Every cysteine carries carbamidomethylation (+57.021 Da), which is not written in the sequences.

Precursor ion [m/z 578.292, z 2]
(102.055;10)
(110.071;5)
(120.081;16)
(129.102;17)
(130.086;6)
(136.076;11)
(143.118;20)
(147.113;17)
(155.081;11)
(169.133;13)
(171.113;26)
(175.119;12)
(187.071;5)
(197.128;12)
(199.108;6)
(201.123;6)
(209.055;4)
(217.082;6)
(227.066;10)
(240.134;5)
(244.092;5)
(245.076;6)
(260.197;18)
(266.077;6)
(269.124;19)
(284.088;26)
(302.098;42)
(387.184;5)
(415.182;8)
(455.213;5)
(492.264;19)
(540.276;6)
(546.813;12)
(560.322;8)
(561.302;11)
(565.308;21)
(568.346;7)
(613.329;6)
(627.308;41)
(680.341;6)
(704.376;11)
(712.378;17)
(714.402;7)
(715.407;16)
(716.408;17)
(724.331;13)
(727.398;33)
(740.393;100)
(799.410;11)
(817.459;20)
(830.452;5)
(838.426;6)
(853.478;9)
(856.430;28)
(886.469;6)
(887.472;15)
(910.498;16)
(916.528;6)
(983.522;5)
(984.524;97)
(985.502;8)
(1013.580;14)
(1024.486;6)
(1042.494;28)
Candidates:
- LGEGSFGAVYR (confidence 99%)
Modified residues: none | Calculated monoisotopic mass: 1154.5720 Da | Matched intensity: 22% | Measured neutral mass: 1154.569 Da | Residues the ladder does not order: G7-Y10
Labelled peaks:
immonium E 102.06
immonium F 120.08
immonium Y 136.08
a2 143.12
b2 171.11
y1 175.12
internal GEG 244.09
y5 565.31
y6 712.38
y7 799.41
y8-H2O 838.43
y8 856.43
y10-H2O 1024.49
y10 1042.49

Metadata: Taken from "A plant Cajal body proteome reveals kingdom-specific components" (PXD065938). The specimen is from Nicotiana benthamiana. Recorded for this sample: material: leaf nuclear fractions and isolated Cajal bodies; extract: fluorescence-activated sorted nuclei and particles, crosslink reversed; method: label-free, Orbitrap Exploris 480, top20 HCD; pooled peak list. The digestion used trypsin. Where isotope peaks gave a fragment's charge, it was converted to its singly charged m/z.